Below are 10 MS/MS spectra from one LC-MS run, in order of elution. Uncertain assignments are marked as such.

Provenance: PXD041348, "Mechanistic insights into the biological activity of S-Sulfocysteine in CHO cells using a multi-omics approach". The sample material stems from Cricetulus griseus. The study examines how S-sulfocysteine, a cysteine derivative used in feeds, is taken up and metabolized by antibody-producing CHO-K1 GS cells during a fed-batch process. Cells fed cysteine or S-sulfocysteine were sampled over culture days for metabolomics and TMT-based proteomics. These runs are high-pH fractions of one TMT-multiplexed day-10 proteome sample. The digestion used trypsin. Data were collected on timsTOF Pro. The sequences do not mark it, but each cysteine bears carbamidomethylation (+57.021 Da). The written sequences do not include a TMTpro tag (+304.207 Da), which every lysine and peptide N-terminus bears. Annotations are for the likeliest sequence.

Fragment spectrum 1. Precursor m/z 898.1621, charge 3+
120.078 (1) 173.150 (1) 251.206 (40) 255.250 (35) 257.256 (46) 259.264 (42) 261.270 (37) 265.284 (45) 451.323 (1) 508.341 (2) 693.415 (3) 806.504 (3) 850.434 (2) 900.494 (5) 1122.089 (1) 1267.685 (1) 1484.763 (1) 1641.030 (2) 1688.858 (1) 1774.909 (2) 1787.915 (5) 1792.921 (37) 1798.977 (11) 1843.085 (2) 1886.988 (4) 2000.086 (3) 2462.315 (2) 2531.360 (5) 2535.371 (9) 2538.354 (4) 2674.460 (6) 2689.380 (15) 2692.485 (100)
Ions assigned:
  451.323 y1
  693.415 y3
  806.504 y4
  1641.030 y9
  1843.085 y11
  1484.763 b8
  1688.858 b10
  1787.915 b11
  1886.988 b12
  2000.086 b13
  2692.485 precursor
  120.078 F immonium
Putative peptide: NVCGDSDKGFVVINQK
P(correct): 90%
Error: -7.1 ppm

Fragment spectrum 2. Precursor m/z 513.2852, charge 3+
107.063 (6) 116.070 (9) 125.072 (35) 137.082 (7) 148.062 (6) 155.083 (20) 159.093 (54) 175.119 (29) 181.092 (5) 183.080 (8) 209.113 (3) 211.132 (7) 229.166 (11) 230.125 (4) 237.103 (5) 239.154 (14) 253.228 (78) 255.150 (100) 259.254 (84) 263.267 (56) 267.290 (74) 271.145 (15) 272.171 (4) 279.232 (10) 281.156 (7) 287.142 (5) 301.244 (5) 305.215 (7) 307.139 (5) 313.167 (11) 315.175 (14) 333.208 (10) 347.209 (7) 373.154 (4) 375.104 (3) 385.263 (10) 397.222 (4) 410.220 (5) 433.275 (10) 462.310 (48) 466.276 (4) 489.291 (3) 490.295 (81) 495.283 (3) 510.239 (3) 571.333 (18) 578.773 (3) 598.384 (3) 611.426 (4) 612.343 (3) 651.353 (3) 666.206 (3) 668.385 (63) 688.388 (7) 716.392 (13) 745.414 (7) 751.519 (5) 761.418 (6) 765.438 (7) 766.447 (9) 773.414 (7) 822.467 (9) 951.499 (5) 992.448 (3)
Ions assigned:
  175.119 y1
  272.171 y2
  385.263 y3
  571.333 y4
  668.385 y5
  765.438 y6
  822.467 y7
  951.499 y8
  433.275 b2
  490.295 b3
  716.392 b5
  773.414 b6
  255.150 y2-NH3
  651.353 y5-NH3
  745.414 a6
  397.222 internal PWL
  159.093 W immonium
  305.215 whole tag
Putative peptide: AGGPEGPPWLPR
P(correct): 99%
Error: -2.3 ppm

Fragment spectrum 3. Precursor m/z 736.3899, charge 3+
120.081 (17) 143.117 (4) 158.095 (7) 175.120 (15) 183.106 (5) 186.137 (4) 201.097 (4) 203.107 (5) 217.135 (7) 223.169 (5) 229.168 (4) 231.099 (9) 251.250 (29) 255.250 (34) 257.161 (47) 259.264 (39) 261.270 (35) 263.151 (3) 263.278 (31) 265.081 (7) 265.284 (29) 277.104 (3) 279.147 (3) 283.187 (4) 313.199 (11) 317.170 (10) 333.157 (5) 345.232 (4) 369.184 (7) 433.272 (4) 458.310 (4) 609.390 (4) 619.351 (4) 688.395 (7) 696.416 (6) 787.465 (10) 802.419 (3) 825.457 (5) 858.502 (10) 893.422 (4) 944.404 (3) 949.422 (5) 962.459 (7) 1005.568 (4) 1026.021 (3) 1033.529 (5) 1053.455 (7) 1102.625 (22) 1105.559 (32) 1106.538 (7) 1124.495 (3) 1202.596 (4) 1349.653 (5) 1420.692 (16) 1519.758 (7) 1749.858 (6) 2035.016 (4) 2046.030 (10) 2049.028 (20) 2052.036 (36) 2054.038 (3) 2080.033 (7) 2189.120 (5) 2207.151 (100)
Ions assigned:
  175.120 y1
  458.310 y4
  688.395 y6
  787.465 y7
  858.502 y8
  1005.568 y9
  1102.625 y10
  1202.596 b8
  1349.653 b9
  1420.692 b10
  1519.758 b11
  1749.858 b13
  158.095 y1-NH3
  257.161 y2-NH3
  2207.151 precursor
  120.081 F immonium
Putative peptide: RPSANCDPFAVTEAIVR
P(correct): 90%
Error: -0.5 ppm

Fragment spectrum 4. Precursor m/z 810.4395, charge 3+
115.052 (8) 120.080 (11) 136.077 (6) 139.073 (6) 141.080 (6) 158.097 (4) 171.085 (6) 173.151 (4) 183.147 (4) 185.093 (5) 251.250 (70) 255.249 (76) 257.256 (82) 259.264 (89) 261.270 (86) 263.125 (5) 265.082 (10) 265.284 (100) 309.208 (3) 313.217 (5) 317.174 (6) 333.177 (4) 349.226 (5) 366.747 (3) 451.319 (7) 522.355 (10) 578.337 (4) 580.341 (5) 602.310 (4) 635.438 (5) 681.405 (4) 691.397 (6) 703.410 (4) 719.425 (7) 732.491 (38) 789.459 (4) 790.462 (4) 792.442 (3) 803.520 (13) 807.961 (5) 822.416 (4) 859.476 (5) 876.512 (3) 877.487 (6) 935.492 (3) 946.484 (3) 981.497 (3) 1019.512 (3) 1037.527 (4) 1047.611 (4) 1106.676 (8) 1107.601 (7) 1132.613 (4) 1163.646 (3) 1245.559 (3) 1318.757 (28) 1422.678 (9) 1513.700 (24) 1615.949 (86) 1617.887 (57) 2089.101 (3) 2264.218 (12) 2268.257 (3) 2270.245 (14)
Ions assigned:
  451.319 y1
  522.355 y2
  635.438 y3
  732.491 y4
  366.747 y4 2+
  803.520 y5
  876.512 b6
  1513.700 b11
  859.476 b6-NH3
  1019.512 b7-NH3
Putative peptide: IVSNASCTTDCLAPLAK
P(correct): 90%
Error: +0.6 ppm

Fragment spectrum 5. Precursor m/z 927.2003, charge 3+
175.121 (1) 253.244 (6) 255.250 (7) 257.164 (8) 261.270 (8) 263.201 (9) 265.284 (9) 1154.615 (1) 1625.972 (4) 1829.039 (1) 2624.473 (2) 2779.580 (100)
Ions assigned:
  175.121 y1
  1154.615 y11
  1829.039 y14
  1625.972 b9
  257.164 y2-NH3
  2779.580 precursor
Putative peptide: YGVVLDEIKPSSAPELQAVR
P(correct): 60%
Competing matches: something else (40%)

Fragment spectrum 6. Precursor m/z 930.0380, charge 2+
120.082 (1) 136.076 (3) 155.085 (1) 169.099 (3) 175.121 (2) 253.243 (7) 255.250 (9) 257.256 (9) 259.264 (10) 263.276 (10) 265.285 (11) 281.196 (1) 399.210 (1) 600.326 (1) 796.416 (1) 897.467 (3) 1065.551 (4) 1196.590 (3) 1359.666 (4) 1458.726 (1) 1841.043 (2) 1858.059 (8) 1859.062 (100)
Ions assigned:
  175.121 y1
  399.210 y7-NH3 2+
  1859.062 precursor
Putative peptide: LAAVDATVNQVLANR
P(correct): 60%
Competing matches: something else (40%)

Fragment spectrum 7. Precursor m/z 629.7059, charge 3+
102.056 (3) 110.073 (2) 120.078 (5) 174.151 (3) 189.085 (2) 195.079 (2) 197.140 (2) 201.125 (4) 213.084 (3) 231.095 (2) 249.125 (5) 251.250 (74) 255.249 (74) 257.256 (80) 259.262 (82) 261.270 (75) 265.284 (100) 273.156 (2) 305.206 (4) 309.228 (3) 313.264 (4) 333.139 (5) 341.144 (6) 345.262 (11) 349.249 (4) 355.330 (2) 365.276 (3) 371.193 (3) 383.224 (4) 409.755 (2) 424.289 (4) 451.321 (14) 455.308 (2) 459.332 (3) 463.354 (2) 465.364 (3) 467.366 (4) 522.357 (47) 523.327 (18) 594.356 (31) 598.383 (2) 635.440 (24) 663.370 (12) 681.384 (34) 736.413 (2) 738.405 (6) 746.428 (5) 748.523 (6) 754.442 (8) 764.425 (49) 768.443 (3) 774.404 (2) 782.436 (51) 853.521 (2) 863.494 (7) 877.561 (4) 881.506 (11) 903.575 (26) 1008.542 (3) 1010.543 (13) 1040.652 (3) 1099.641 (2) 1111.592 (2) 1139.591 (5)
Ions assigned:
  451.321 y1
  522.357 y2
  635.440 y3
  748.523 y4
  877.561 y5
  523.327 b2
  594.356 b3
  681.384 b4
  782.436 b5
  881.506 b6
  1010.543 b7
  1139.591 b8
  663.370 b4-H2O
  764.425 b5-H2O
  863.494 b6-H2O
  424.289 a1
  754.442 a5
  1111.592 a8
  102.056 E immonium
  120.078 F immonium
Putative peptide: FAASTVEEILAK
P(correct): 99%
Error: -2.7 ppm

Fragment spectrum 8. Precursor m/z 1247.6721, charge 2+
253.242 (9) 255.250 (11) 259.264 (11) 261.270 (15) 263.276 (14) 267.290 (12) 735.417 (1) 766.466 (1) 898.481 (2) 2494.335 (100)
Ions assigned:
  766.466 y4
  735.417 b4
  898.481 b5
  2494.335 precursor
Putative peptide: TDITYPAGFMDVISIDK
P(correct): 60%
Competing matches: something else (40%)

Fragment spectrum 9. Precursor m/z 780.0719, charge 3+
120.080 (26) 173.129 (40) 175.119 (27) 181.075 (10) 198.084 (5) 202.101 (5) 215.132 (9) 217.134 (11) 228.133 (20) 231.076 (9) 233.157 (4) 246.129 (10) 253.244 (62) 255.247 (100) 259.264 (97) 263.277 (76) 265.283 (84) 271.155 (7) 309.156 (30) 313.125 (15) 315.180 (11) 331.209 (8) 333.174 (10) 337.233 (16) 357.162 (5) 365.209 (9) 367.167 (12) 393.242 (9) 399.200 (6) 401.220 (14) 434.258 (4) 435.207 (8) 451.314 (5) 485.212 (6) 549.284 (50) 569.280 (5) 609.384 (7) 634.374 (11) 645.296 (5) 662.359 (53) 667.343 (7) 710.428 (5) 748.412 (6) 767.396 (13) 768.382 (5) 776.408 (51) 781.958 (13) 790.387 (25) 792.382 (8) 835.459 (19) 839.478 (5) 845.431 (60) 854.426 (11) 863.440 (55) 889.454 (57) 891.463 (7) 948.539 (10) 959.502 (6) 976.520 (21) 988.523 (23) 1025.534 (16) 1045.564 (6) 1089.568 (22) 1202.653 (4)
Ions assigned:
  175.119 y1
  790.387 y6
  889.454 y7
  988.523 y8
  1089.568 y9
  1202.653 y10
  434.258 b1
  549.284 b2
  662.359 b3
  776.408 b4
  863.440 b5
  976.520 b6
  645.296 y5-NH3
  845.431 b5-H2O
  959.502 b6-NH3
  634.374 a3
  748.412 a4
Putative peptide: EDINSLCLTVVQNLMER
P(correct): 99%
Error: -2.3 ppm

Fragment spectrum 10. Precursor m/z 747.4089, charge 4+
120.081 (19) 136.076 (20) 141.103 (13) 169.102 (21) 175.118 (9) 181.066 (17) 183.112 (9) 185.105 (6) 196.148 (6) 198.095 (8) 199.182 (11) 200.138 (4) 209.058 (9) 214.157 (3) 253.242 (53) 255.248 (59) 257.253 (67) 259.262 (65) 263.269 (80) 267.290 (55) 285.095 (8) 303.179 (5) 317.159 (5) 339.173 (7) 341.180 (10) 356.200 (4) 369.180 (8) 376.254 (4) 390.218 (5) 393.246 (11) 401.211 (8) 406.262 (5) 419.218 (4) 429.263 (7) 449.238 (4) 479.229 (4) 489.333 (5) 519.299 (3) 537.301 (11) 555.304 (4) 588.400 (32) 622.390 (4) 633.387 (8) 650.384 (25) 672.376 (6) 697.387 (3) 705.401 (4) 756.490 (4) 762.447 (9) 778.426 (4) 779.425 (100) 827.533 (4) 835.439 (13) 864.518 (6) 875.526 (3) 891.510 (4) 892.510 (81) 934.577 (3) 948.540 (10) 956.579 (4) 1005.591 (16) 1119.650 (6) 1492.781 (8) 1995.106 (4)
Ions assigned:
  175.118 y1
  303.179 y2
  672.376 y5
  835.439 y6
  948.540 y7
  376.254 b1
  489.333 b2
  588.400 b3
  756.490 b5
  827.533 b6
  956.579 b7
  136.076 Y immonium
Putative peptide: ALVPAAELLESGVINQELYQQLQR
P(correct): 90%
Error: -13.2 ppm